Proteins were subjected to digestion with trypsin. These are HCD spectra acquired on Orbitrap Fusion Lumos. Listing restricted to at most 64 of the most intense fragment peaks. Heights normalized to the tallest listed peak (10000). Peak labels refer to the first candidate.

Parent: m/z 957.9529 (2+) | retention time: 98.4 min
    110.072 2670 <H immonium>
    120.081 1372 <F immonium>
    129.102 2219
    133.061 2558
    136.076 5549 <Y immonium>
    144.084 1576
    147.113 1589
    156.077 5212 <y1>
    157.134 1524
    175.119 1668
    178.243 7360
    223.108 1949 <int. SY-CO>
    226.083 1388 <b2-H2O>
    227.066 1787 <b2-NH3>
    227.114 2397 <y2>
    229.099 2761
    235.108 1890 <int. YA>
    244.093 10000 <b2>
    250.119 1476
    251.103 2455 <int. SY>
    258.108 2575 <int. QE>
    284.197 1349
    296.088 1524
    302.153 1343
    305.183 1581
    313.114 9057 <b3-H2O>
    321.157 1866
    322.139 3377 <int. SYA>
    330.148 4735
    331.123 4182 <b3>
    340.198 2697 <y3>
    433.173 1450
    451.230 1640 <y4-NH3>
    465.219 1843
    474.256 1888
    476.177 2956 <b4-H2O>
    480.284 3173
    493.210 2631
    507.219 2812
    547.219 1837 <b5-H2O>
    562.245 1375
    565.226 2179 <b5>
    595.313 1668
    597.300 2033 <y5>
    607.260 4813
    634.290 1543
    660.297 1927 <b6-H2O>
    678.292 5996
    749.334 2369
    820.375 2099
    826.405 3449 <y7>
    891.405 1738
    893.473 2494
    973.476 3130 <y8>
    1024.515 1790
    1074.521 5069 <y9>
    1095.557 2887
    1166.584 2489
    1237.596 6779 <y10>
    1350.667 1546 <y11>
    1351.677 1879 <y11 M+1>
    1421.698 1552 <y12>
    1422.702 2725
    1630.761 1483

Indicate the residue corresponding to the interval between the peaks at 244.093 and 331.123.
The separation is 87.030, consistent with serine (S) at residue mass 87.032.

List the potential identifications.
- DQSYALYTFTQEQLAH: secure, 99%

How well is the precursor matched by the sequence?
The calculated value is m/z 957.9471, and the resulting error is +6.1 ppm.